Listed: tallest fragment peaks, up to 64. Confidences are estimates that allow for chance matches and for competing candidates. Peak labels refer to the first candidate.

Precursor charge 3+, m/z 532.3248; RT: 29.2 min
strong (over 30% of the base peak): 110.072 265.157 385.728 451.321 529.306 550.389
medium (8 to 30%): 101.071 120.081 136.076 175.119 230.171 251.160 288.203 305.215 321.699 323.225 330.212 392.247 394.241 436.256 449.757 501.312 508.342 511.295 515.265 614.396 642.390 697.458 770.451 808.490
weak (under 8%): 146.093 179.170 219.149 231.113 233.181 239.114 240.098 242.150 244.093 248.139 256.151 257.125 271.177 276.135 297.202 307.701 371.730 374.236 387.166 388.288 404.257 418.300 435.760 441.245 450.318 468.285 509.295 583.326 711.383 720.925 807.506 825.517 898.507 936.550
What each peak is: y1 +K[TMTpro] at 451.321 | y2 +V at 550.389 | y3 +F at 697.458 | y4 +Q at 825.517 | b1 +[TMTpro]-S at 392.247 | b2 +H at 529.306 | b2^2+ at 265.157 | b3 +I at 642.390 | b3^2+ at 321.699 | b4 +Q at 770.451 | b4^2+ at 385.728 | b5 +Q at 898.507 | b5^2+ at 449.757 | y4-H2O at 807.506 | y4-NH3 at 808.490 | y5-NH3 at 936.550 | b2-H2O at 511.295 | b2-H2O^2+ at 256.151 | b5-NH3^2+ at 441.245 | a2 at 501.312 | a3 at 614.396 | internal-IQ at 242.150 | internal-QF-CO at 248.139 | internal-QQ at 257.125 | internal-QF at 276.135 | immonium Q at 101.071 | immonium H at 110.072 | immonium F at 120.081 | intact tag at 305.215
Best hit: [TMTpro]-SHIQQFVK[TMTpro]
Confidence in the match: 0.99
PTMs: a TMTpro tag on the N-terminus and a TMTpro tag on K8; Molecular formula: C61[13C]14H121N15[15N]4O18; Monoisotopic mass: 1593.9488 Da; Precursor error: +2.4 ppm; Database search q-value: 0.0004; Protein: NEDD4-binding protein 1 (N4BP1, O75113); Species: Homo sapiens; Precursor neutral mass: 1593.953 Da; Residues the ladder does not order: none

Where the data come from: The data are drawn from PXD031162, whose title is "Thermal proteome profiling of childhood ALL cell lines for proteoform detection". Species sampled: Homo sapiens. Cells heated 3 min at 8 temperatures (41–63 °C), freeze-thaw lysis, soluble fraction digested with Lys-C/trypsin, TMTpro 16-plex labeled (two cell lines per set), HiRIEF fractionation (pI 3-10), nanoLC C18 on Q Exactive HF, DDA top5 HCD. Experimental condition: material: cells; health: childhood B cell precursor acute lymphoblastic leukemia; extract: soluble protein after heat treatment; fraction: 56. Protease: trypsin. Mass spectrometer Q Exactive HF, fragmentation HCD.